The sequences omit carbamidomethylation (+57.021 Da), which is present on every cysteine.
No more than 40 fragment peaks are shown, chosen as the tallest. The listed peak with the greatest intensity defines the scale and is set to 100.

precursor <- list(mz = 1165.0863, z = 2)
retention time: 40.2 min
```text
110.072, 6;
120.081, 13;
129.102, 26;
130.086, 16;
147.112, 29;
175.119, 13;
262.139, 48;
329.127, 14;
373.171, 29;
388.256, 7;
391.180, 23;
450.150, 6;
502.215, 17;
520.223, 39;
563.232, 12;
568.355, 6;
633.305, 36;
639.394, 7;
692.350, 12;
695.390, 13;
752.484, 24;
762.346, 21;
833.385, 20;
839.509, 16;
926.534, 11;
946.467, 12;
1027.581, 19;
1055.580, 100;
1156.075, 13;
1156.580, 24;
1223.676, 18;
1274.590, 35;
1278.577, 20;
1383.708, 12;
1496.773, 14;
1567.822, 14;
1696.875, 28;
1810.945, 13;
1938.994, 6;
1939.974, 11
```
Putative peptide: RIIANALSSEPACLAEIEEDK [0.99]
Modified residues: only the fixed ones; Formula: C98H165N27O36S; Calculated mass: 2328.1631 Da; Precursor mass error: -2.2 ppm; Explained intensity: 86%; Organism: Homo sapiens
Annotation: 1055.580 (b10); 262.139 (y2); 520.223 (y4); 633.305 (y5); 1274.590 (y11); 373.171 (y3-H2O); 147.112 (y1); 1696.875 (b16); 129.102 (y1-H2O); 1156.580 (precursor-NH3 2+); 752.484 (b7); 391.180 (y3); 762.346 (y6); 833.385 (y7); 1027.581 (a10); 1223.676 (b12); 502.215 (y4-H2O); 839.509 (b8); 130.086 (y1-NH3); 1567.822 (b15); 329.127 (int(PAC)); 1496.773 (b14); 1156.075 (precursor-H2O 2+); 946.467 (y8); 1383.708 (b13); 692.350 (b13 2+); 926.534 (b9); 639.394 (b6); 568.355 (b5); 1938.994 (b18)

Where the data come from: Taxonomy: Homo sapiens. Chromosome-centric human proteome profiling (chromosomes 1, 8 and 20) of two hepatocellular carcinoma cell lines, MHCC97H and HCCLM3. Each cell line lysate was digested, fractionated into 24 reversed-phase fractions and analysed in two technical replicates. The sample: run type: fraction series; strain: HCCLM3; material: cells; health: hepatocellular carcinoma; method: Q Exactive, data-dependent LC-MS/MS. The experiment used HCD for fragmentation.